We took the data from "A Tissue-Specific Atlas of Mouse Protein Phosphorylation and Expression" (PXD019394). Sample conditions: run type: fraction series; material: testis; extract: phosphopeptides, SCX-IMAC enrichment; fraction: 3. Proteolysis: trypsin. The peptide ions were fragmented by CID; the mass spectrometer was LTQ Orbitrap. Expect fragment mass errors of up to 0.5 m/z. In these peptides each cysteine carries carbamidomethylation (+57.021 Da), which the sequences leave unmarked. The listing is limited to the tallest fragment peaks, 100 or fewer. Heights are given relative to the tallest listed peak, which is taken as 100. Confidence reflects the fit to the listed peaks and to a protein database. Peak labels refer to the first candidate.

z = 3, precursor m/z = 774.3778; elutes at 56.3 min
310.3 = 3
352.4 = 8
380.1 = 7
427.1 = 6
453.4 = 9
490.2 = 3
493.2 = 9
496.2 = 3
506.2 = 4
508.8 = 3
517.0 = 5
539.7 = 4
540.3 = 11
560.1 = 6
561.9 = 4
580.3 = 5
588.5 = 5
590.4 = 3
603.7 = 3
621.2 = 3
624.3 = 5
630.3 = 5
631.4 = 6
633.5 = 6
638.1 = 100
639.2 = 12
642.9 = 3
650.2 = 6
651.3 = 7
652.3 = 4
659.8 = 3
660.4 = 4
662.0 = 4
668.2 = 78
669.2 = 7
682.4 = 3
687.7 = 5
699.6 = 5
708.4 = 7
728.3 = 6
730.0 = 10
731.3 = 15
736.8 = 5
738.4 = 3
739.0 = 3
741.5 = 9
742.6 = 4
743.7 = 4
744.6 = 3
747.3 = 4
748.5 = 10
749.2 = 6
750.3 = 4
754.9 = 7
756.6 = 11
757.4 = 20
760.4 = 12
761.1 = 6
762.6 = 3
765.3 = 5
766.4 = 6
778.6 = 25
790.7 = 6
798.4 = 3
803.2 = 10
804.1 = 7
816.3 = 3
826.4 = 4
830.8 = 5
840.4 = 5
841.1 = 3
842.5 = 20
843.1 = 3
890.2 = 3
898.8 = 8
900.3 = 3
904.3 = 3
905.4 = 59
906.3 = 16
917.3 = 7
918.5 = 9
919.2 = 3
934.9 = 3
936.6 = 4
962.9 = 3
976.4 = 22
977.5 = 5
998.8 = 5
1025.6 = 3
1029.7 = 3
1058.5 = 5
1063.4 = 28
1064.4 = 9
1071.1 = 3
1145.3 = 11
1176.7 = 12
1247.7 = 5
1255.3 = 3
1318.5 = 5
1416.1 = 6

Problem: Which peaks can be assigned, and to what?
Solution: 560.1 -> y5, 905.4 -> y8, 453.4 -> y8^2, 1063.4 -> y10, 1176.7 -> y11, 730.0 -> y14^2, 778.6 -> y15^2, 842.5 -> y16^2, 898.8 -> y17^2, 638.1 -> b5, 1145.3 -> b10, 757.4 -> b14^2, 427.1 -> b4-98, 668.2 -> b6-98, 765.3 -> b7-98, 1318.5 -> b13-98, 748.5 -> b14-18^2, 976.4 -> y9 or b9-98, 741.5 -> p-98^3, 639.2 -> b5 13C, 669.2 -> b6-98 13C, 906.3 -> y8 13C, 1064.4 -> y10 13C

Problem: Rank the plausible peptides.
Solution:
1. S(+79.97)IEDLQPPNALSAPFTNSLAR 99%

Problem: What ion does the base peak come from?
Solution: The signal at m/z 638.1 is annotated b5: the first 5 residues (SIEDL), charge 1+.

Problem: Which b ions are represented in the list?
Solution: b5, b10 and b14.

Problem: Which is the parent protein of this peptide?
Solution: Formin-like protein 3 (Fmnl3, Q6ZPF4), residues 174 to 194.